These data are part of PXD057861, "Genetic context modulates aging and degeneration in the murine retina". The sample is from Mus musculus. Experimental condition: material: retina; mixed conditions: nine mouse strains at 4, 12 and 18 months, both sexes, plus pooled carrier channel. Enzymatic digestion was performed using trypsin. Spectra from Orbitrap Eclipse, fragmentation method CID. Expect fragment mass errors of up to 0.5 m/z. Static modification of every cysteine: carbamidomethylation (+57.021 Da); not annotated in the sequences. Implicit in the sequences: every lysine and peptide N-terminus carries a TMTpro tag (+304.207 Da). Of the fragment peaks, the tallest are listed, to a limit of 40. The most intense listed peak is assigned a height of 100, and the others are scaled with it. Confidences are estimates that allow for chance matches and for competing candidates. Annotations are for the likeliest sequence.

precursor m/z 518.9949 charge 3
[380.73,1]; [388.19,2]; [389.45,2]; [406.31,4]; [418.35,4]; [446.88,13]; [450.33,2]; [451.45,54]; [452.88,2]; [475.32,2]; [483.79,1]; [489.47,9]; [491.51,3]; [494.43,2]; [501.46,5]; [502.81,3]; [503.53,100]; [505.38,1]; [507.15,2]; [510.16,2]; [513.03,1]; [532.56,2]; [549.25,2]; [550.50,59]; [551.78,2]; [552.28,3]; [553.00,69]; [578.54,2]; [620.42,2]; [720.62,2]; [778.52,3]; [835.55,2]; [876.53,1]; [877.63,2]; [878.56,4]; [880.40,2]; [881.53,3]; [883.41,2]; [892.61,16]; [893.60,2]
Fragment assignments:
* 451.45 = y1
* 550.50 = y2
* 389.45 = y5(2+)
* 489.47 = y7(2+)
* 578.54 = b3
* 778.52 = b5
* 835.55 = b6
* 418.35 = b6(2+)
* 892.61 = b7
* 446.88 = b7(2+)
* 503.53 = b8(2+)
* 553.00 = b9(2+)
* 893.60 = b7 isotope
Peptide: SSVSLGGIVK 99%
Modifications: only the fixed ones | Formula: C57[13C]14H125N13[15N]4O20 | Calculated mass: 1553.9638 Da | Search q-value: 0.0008 | Protein's organism: Mus musculus | Residues the ladder does not order: S1-V3, S4-L5